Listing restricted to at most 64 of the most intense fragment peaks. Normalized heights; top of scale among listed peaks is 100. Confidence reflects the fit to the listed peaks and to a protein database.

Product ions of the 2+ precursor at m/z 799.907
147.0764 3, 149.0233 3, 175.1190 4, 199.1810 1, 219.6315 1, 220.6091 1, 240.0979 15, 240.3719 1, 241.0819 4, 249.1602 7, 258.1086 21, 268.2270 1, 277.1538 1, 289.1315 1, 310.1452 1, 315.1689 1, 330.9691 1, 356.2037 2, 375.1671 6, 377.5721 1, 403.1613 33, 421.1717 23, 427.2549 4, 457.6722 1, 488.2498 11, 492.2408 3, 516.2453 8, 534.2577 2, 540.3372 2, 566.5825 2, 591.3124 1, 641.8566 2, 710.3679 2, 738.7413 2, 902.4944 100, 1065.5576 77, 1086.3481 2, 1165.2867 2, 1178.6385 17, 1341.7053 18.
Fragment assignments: 175.1190 is y1; 492.2408 is y4; 591.3124 is y5; 902.4944 is y8; 1065.5576 is y9; 1178.6385 is y10; 1341.7053 is y11; 258.1086 is b2; 421.1717 is b3; 534.2577 is b4; 240.0979 is b2-H2O; 241.0819 is b2-NH3; 403.1613 is b3-H2O; 516.2453 is b4-H2O; 249.1602 is internal-YI-CO; 277.1538 is internal-YI
Candidate: EQYIYPTIVSTER
Probability: 0.99
Modified residues: none
Calculated mass: 1597.7988 Da
Explained intensity: 86%
Cleavages seen: 7 of 12
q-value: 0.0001
Organism: Mus musculus

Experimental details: The sample was prepared from Mus musculus. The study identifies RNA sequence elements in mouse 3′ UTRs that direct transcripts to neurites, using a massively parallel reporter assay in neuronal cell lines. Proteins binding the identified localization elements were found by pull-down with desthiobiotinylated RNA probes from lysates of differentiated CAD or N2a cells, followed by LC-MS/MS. Recorded for this sample: material: RNA pull-down eluate from differentiated neuronal cell lysate; extract: desthiobiotinylated RNA affinity purification. For digestion, trypsin was used. Run on Q Exactive HF. Note that fragments of known charge are reported as if singly charged.